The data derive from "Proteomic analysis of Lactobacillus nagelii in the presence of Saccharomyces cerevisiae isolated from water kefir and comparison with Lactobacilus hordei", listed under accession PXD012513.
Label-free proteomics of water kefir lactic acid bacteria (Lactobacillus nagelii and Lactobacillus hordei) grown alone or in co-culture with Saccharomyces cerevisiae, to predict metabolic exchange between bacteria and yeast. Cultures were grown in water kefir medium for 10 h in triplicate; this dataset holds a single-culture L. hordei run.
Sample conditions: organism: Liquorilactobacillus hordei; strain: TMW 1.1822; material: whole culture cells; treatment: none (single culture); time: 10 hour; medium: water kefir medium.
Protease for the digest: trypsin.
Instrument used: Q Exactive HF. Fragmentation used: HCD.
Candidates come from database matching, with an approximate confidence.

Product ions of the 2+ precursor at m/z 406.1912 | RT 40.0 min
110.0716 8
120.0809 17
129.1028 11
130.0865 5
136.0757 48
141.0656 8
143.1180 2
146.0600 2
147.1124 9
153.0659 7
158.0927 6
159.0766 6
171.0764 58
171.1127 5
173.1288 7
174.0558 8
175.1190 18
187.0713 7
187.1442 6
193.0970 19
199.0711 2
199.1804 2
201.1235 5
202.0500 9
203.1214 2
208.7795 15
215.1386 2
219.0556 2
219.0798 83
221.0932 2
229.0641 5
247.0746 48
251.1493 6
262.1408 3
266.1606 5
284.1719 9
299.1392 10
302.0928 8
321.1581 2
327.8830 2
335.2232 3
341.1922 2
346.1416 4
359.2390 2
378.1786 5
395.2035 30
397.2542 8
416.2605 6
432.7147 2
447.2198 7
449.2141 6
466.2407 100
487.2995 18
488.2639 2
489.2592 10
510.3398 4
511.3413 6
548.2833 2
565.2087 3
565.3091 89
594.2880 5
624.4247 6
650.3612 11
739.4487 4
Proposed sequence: DMVAGYR 95%
Modified residues: none
Elemental formula: C34H54N10O11S
Monoisotopic mass: 810.3694 Da
Cleavages seen: 4 of 6
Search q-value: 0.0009
Taxon: Liquorilactobacillus hordei
Ion assignments:
175.1190	y1
395.2035	y3
466.2407	y4
565.3091	y5
247.0746	b2
346.1416	b3
158.0927	y1-NH3
321.1581	y2-NH3
378.1786	y3-NH3
449.2141	y4-NH3
548.2833	y5-NH3
229.0641	b2-H2O
219.0798	a2
143.1180	internal VA-CO
171.1127	internal VA
193.0970	internal GY-CO
221.0932	internal GY
136.0757	Imm-Y